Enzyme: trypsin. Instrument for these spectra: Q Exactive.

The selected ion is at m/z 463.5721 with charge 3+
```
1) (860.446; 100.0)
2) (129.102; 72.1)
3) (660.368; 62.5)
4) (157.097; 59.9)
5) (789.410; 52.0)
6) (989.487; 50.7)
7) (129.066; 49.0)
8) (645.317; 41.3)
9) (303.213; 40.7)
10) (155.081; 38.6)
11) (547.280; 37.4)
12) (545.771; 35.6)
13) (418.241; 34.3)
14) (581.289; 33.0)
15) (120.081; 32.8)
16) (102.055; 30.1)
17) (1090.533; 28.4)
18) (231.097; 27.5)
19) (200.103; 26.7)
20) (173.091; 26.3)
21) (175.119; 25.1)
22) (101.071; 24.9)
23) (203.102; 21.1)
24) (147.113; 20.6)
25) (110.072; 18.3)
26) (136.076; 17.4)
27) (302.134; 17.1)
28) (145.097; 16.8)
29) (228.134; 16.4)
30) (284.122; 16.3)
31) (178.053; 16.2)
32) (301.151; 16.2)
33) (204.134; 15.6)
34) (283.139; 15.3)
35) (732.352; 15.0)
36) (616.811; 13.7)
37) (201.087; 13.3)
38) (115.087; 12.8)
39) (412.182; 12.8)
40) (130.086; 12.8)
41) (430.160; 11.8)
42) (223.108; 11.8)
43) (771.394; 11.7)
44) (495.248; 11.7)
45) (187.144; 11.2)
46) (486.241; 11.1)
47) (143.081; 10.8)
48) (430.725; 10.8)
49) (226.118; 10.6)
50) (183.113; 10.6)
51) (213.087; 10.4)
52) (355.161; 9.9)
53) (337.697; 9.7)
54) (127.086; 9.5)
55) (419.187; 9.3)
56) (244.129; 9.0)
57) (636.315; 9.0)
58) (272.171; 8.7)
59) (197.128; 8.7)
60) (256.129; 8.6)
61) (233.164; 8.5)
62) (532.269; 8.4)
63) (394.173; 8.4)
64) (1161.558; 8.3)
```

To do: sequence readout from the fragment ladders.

Taking the precursor at m/z 463.5721 with its charge of 3+, we get a neutral mass of 1387.694 Da.

Start at 19.018 (water plus a proton) and follow the y series from the C-terminus:
y1 147.113: +128.095 = K
y2 303.213: +156.100 = R
y3 418.241: +115.028 = D
y4 547.280: +129.039 = E
y5 660.368: +113.088 = L/I
y6 789.410: +129.042 = E
y7 860.446: +71.036 = A
y8 989.487: +129.041 = E
y9 1090.533: +101.046 = T
Mass difference, last y ion to MH+: 298.17 = a gap, not read here

b fragments, read from the N-terminus, starting with one proton (1.007):
b? 157.097: +156.090 = a gap that fits R, or G + V (order open)
b? 228.134: +71.037 = A

Joining the ladders at b 228.134 and y 1090.533: 71.04 = A

That gives <156.090>AATEAELEDRK; these steps do not settle the rest. I and L are not distinguished.

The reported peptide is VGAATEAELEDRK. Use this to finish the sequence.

156.090 = VG (calculated 156.090)
Calculated mass 1387.694 Da; observed 1387.694 Da.

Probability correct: 0.99
Ions assigned:
- 860.446: y7
- 129.102: a2
- 660.368: y5
- 157.097: b2
- 789.410: y6
- 989.487: y8
- 129.066: int GA
- 645.317: y12²⁺
- 303.213: y2
- 155.081: int AT-H2O
- 547.280: y4
- 545.771: y9²⁺
- 418.241: y3
- 581.289: y10²⁺
- 102.055: immonium E
- 1090.533: y9
- 231.097: int TE
- 200.103: int GAA
- 173.091: int AT
- 101.071: int GA-CO
- 203.102: int TE-CO
- 147.113: y1
- 302.134: int ATE
- 145.097: int AT-CO
- 228.134: b3
- 284.122: int ATE-H2O
- 301.151: int GAAT
- 616.811: y11²⁺
- 201.087: int EA
- 115.087: int AA-CO
- 130.086: y1-NH3
- 771.394: y6-H2O
- 495.248: y8²⁺
- 486.241: y8-H2O²⁺
- 143.081: int AA
- 430.725: y7²⁺
- 226.118: int AAT-H2O
- 213.087: int TE-H2O
- 244.129: int AAT
- 636.315: y12-H2O²⁺